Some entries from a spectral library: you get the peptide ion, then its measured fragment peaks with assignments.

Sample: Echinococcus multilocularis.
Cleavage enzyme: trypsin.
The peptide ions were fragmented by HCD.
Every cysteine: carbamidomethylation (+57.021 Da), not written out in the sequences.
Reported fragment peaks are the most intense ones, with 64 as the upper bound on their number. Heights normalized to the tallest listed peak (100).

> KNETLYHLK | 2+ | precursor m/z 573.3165
	84.081; 100 [imm(K-NH3)]
	246.127; 84
	529.309; 81
	129.102; 79 [y1-H2O+]
	86.097; 71 [imm(L/I)]
	110.072; 61 [imm(H)]
	175.119; 57
	101.071; 35
	564.785; 33
	303.213; 30
	84.045; 29 [imm(E-H2O)]
	871.458; 25
	274.121; 24
	136.076; 19 [imm(Y)]
	147.113; 19 [y1+]
	402.180; 18
	133.043; 18
	545.341; 17
	743.407; 14
	129.066; 13
	730.432; 13
	644.335; 13
	1017.531; 13 [y8+]
	846.481; 12
	858.472; 12
	397.256; 12 [y3+]
	749.382; 11 [b6+]
	130.086; 11 [y1-NH3+]
	564.298; 11
	375.236; 11
	229.100; 10
	616.375; 10
	183.113; 10
	260.196; 10 [y2+]
	102.056; 10 [imm(E)]
	801.404; 9
	251.149; 9
	101.108; 9 [a1+]
	226.118; 9 [b2-NH3+]
	302.672; 9
	841.438; 8
	443.721; 8 [b7++]
	302.627; 8
	143.117; 8
	155.117; 8
	272.070; 7
	854.436; 7
	155.081; 7
	104.053; 6
	903.490; 6 [y7+]
	112.087; 6
	645.331; 6
	560.317; 6 [y4+]
	774.445; 6 [y6+]
	115.087; 6
	549.271; 5
	200.139; 5
	173.092; 5
	427.723; 5
	158.092; 5
	272.171; 5
	227.102; 5
	265.117; 5
	244.074; 5
Confidence: 0.90

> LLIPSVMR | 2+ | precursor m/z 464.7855
	86.097; 100 [imm(L/I)]
	589.312; 52 [y5+]
	199.181; 44 [a2+]
	227.176; 43 [b2+]
	159.092; 20
	72.082; 18 [imm(V)]
	120.081; 18
	170.060; 17
	70.066; 16 [imm(P)]
	175.119; 14 [y1+]
	272.175; 14
	129.102; 11
	255.149; 10
	702.394; 9 [y6+]
	295.160; 9 [y5++]
	242.150; 9
	84.082; 8
	110.072; 8
	629.398; 7
	132.081; 7
	147.113; 7
	492.260; 6 [y4+]
	215.896; 6
	361.028; 6
	136.076; 6
	355.234; 6
	302.652; 5
	101.072; 5
	200.143; 5
	130.065; 5
	388.256; 5
	130.086; 4
	283.144; 4
	258.145; 3
	572.290; 3 [y5-NH3+]
	84.045; 3
	215.870; 3
	289.133; 3 [y2-NH3+]
	187.086; 3
	69.070; 3
	300.169; 3
	742.476; 3
	74.061; 3
	284.158; 3 [int PSV]
	591.311; 3
	169.098; 3 [int SV-H2O]
	431.086; 2
	516.314; 2
	240.134; 2
	815.480; 2 [y7+]
	185.092; 2 [int PS]
	277.155; 2
	499.287; 2
	86.103; 2
	266.150; 2 [int PSV-H2O]
	102.055; 2
	199.202; 2
	504.279; 2
	65.477; 2
	211.144; 2 [int IP]
	158.093; 2 [y1-NH3+]
	257.162; 2
	143.117; 2
	187.106; 2 [int SV]
Confidence: 0.99

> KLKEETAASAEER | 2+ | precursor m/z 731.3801
	129.102; 100
	1092.478; 40 [y10+]
	963.441; 28 [y9+]
	302.669; 27
	610.794; 21 [y11++]
	834.393; 21 [y8+]
	302.625; 18
	1220.568; 15 [y11+]
	622.142; 14
	635.256; 14
	175.120; 12 [y1+]
	304.162; 12 [y2+]
	242.186; 11 [b2+]
	733.348; 11 [y7+]
	138.055; 9
	662.308; 9 [y6+]
	639.959; 9
	240.134; 8
	670.634; 8
	591.275; 8 [y5+]
	646.251; 8
	622.256; 8
	974.992; 8
	1221.551; 8
	655.418; 8
	370.283; 8 [b3+]
	741.065; 7
	722.874; 7 [precursor-NH3++]
	1333.627; 7
	670.048; 7
	700.611; 7
	481.307; 6 [b4-H2O+]
	648.372; 6
	553.718; 6
	966.017; 6
	587.788; 6
	554.264; 6
	236.157; 5
	279.073; 5
Confidence: 0.99

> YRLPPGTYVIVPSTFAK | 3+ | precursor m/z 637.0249
	650.350; 100 [y6+]
	136.076; 85 [imm(Y)]
	948.493; 58 [b8+]
	785.430; 36 [b7+]
	749.417; 32 [y7+]
	920.497; 28 [a8+]
	767.422; 27 [b7-H2O+]
	862.502; 25 [y8+]
	1047.561; 25 [b9+]
	185.165; 19 [int VI-CO]
	1019.567; 17 [a9+]
	451.748; 15
	268.129; 15 [int PST-H2O]
	325.677; 14 [y6++]
	302.660; 13
	466.262; 12 [y4+]
	1020.557; 10
	365.219; 10 [y3+]
	504.241; 9 [int PSTFA]
	465.746; 9 [b8-H2O++]
	213.160; 9 [int VI]
	553.298; 9 [y5+]
	286.138; 9 [int PST]
	147.113; 9 [y1+]
	384.215; 8 [b7-H2O++]
	393.218; 8 [b7++]
	474.750; 7 [b8++]
	433.206; 7 [int PSTF]
	405.213; 7
	684.378; 7 [b6+]
	415.197; 7
	757.430; 7 [a7+]
	524.281; 7 [b9++]
	476.253; 6
	1132.640; 6
	235.144; 6 [int YV-CO]
	433.255; 6 [b3+]
	741.408; 6
	961.565; 6 [y9+]
	320.171; 6 [b2+]
	218.150; 6 [y2+]
	632.336; 5 [y6-H2O+]
	1160.632; 5
	467.741; 5
	486.233; 5
	250.119; 4
	263.140; 4 [int YV]
	303.145; 4 [b2-NH3+]
	379.219; 3
	522.258; 3
	418.207; 3
	468.226; 3
	185.091; 3 [int PS]
	342.128; 3
	904.470; 3
	515.282; 3 [b9-H2O++]
	535.289; 3 [y5-H2O+]
	741.054; 3
	221.128; 3
	318.142; 3
	157.097; 3 [int PS-CO]
	370.214; 3
	200.139; 2 [y2-H2O+]
	930.474; 2 [b8-H2O+]
Confidence: 0.99

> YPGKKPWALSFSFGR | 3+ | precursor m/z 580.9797
	136.076; 100 [imm(Y)]
	700.341; 71 [y6+]
	129.103; 48
	1167.596; 42 [y10+]
	466.241; 35 [y4+]
	613.309; 33 [y5+]
	813.426; 24 [y7+]
	439.766; 19
	884.459; 19 [y8+]
	383.224; 16
	186.124; 15 [int GK]
	216.380; 15
	120.081; 14 [imm(F)]
	233.129; 13 [a2+]
	379.207; 13 [y3+]
	207.113; 12 [int SF-CO]
	216.401; 11
	175.119; 11 [y1+]
	216.345; 11
	425.769; 9
	355.177; 9 [int PWA]
	283.177; 8 [int PGK]
	781.471; 8
	284.140; 8 [int PW]
	526.625; 8 [y14+++]
	201.123; 7 [int LS]
	302.631; 7
	235.108; 6 [int SF]
	302.672; 6
	215.139; 6
	261.124; 6 [b2+]
	147.044; 6
	347.707; 6
	789.435; 6 [y14++]
	694.400; 6 [int PGKKPW]
	483.280; 6
	157.134; 6
	204.135; 6
	668.381; 6
	765.435; 6
	411.273; 6 [int PGKK]
	232.142; 5 [y2+]
	130.065; 5
	158.093; 5 [y1-NH3+]
	740.906; 5 [y13++]
	215.115; 5 [y2-NH3+]
	878.526; 5
	315.166; 5
	173.128; 5 [int LS-CO]
	216.420; 5
	256.143; 5 [int PW-CO]
	314.217; 4 [int GKK]
	125.072; 4
	159.092; 4 [imm(W)]
	468.254; 4
	520.953; 4
	243.134; 4
	1070.523; 4
	1167.349; 4
	569.355; 4
	257.196; 3 [int KK]
	449.215; 3 [y4-NH3+]
	333.711; 3
	1417.420; 3
Confidence: 0.99

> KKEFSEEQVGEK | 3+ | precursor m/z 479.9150
	136.076; 100
	129.103; 67 [b2++]
	333.176; 57 [y3+]
	120.081; 46 [imm(F)]
	432.246; 39 [y4+]
	147.113; 37 [y1+]
	601.295; 36
	207.113; 33 [int FS-CO]
	102.055; 33 [imm(E)]
	110.072; 33
	130.086; 30 [y1-NH3+]
	543.279; 28 [y5-NH3+]
	215.875; 23
	689.346; 23 [y6+]
	636.814; 21
	175.119; 20
	508.755; 15
	560.305; 14 [y5+]
	258.145; 14 [y2-H2O+]
	235.108; 14 [int FS]
	129.066; 12
	659.349; 12
	822.410; 12
	101.072; 12 [imm(Q)]
	671.336; 11 [y6-H2O+]
	240.134; 11
	187.072; 10 [int GE]
	240.098; 10 [int EQ-H2O]
	288.161; 10
	542.291; 10 [y5-H2O+]
	654.309; 9
	818.392; 8 [y7+]
	244.647; 8
	276.155; 8 [y2+]
	593.280; 8
	159.076; 7 [int GE-CO]
	130.050; 7
	878.419; 7 [b7+]
	530.301; 7
	302.630; 7
	119.050; 6
	732.362; 6 [b6-NH3+]
	301.129; 6
	112.087; 6
	258.109; 6 [int EQ]
	286.140; 6 [int VGE]
	749.386; 6 [b6+]
	189.086; 6 [int SE-CO]
	265.652; 6
	500.242; 6
	296.676; 6
	217.081; 6 [int SE]
	628.303; 6
	564.273; 6
	104.053; 6
	293.156; 6
	273.134; 5
	533.309; 5 [b4+]
	655.320; 5 [y11++]
	268.130; 5 [int VGE-H2O]
	241.081; 5
	183.112; 5
	253.159; 5
	448.230; 5
Confidence: 0.90